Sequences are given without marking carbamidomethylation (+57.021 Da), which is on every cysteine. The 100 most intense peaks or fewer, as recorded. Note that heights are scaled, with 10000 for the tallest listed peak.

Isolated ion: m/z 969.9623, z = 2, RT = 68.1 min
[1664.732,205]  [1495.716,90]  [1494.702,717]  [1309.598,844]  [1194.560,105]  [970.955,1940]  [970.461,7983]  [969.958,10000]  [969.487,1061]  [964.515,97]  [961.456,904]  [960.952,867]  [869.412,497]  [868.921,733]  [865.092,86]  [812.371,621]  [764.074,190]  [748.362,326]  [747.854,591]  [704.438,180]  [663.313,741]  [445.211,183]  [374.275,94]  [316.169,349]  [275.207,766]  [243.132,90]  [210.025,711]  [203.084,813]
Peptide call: MALEGKDDN[Deamidated]EMGTTAVKK
Assignment confidence: near certain, 98%
Mods: deamidation on N9; Molecular formula: C79H135N21O31S2; Explained intensity: 90%; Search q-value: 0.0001; Precursor neutral mass: 1937.910 Da
Fragment matches:
275.207 y2 +KK
374.275 y3 +V
704.438 y7
964.515 y9 +EM
1194.560 y11 +DN[Deamidated]
1309.598 y12 +D
1494.702 y14 +GK
747.854 y14^2
812.371 y15^2 +E
868.921 y16^2 +L
203.084 b2 +MA
316.169 b3 +L
445.211 b4 +E
1664.732 b16
960.952 precursor-H2O^2
969.958 precursor^2
243.132 int. LE
748.362 y14^2 13C
961.456 precursor-H2O^2 13C
970.461 precursor^2 13C
970.955 precursor^2 13C2
1495.716 y14 13C

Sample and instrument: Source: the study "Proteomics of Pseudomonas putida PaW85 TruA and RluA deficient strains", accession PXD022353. The sample analysed here came from Pseudomonas putida KT2440. Experimental condition: strain: PaW85 (KT2440 isogenic); material: whole cells; genotype: truA deletion; medium: M9 glucose + casamino acids; time: mid-log phase. The digestion used trypsin. Analysis was carried out on LTQ Orbitrap XL.